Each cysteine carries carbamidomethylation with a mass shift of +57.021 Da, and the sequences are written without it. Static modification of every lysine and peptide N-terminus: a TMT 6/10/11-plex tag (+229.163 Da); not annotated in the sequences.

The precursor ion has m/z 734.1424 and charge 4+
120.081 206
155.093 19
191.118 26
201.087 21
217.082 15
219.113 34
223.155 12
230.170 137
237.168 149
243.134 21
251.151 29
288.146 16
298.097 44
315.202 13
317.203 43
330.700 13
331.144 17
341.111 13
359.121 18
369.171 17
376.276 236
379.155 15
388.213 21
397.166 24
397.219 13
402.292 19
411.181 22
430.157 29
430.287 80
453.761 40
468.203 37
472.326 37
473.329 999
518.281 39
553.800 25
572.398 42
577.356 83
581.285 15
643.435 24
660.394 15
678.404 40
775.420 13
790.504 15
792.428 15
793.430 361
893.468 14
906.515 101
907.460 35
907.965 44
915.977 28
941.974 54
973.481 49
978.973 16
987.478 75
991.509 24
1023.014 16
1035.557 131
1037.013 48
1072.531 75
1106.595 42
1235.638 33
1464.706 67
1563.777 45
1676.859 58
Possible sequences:
1. SLFTDLEAENDVLHCVAFAVPK (99%)
Chemical formula: C127[13C]8H211N29[15N]2O39S | Calculated monoisotopic mass: 2932.5410 Da | Mass error: -0.2 ppm | Share of listed intensity explained: 88% | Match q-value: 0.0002 | Order taken from the database: N10-D11
Peak labels: immonium F (120.08); internal AF-CO (191.12); internal EA (201.09); internal TD (217.08); internal AF (219.11); internal LH-CO (223.16); whole tag (230.17); y2++ (237.17); internal LE (243.13); internal LH (251.15); internal HC (298.10); b1 (317.20); internal CVA (331.14); internal END-H2O (341.11); internal END (359.12); y1 (376.28); internal HCV (397.17); a2 (402.29); internal LHC (411.18); internal AEND (430.16); b2 (430.29); internal HCVA (468.20); y2 (473.33); y3 (572.40); b3 (577.36); y4 (643.44); b4-H2O (660.39); b4 (678.40); b5-H2O (775.42); y5 (790.50); b5 (793.43); b6 (906.52); b14++ (907.46); b14++ M+1 (907.97); b15-NH3++ (978.97); b15++ (987.48); b7 (1035.56); b16++ (1037.01); b17++ (1072.53); b8 (1106.60); b9 (1235.64); b11 (1464.71); b12 (1563.78); b13 (1676.86)

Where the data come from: Organism of origin: Homo sapiens. The protease used was trypsin. Spectra were acquired by HCD fragmentation; the instrument was Q Exactive.